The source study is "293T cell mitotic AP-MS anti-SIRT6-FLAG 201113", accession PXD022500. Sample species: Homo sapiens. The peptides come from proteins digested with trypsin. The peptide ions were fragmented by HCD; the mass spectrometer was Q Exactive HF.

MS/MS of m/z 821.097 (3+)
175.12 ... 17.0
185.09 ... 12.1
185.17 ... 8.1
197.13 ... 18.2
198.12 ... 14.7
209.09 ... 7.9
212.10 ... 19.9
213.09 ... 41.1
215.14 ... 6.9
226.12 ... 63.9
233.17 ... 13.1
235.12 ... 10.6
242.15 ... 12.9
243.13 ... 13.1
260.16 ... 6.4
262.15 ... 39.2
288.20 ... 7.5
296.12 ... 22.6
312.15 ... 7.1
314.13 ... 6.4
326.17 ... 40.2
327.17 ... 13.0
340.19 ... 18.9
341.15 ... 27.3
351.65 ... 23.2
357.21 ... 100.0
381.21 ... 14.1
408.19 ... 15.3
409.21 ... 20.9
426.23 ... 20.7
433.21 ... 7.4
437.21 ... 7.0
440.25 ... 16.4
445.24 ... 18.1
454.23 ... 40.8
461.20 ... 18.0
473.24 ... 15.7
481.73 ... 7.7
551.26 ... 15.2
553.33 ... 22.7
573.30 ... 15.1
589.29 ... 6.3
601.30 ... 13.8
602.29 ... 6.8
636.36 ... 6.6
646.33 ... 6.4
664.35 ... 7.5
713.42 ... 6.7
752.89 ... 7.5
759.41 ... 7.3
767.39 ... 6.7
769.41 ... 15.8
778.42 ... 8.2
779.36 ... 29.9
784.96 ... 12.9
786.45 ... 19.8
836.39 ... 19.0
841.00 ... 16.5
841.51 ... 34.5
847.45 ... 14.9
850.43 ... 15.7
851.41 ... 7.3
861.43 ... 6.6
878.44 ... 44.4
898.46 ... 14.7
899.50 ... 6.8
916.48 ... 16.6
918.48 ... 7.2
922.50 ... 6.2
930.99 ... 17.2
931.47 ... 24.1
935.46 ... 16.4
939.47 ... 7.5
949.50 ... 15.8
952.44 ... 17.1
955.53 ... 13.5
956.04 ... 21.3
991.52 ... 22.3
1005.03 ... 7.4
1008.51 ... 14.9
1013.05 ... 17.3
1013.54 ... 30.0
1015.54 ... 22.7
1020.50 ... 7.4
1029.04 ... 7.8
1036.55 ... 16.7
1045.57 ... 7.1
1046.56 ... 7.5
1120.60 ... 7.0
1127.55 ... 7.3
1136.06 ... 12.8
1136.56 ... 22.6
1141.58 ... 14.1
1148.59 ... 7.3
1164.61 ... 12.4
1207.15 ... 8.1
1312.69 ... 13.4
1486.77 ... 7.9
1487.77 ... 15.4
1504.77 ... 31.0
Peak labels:
260.16,y2
357.21,y3
713.42,y6
930.99,y16(2+)
226.12,b2
341.15,b3
454.23,b4
601.30,b5
242.15,y2-H2O
243.13,y2-NH3
340.19,y3-NH3
198.12,a2
426.23,a4
573.30,a5
Match: (cam)-APDLFPTDFKFDTPVDKLPQL
Posterior probability: 40%
Measured neutral mass: 2460.269 Da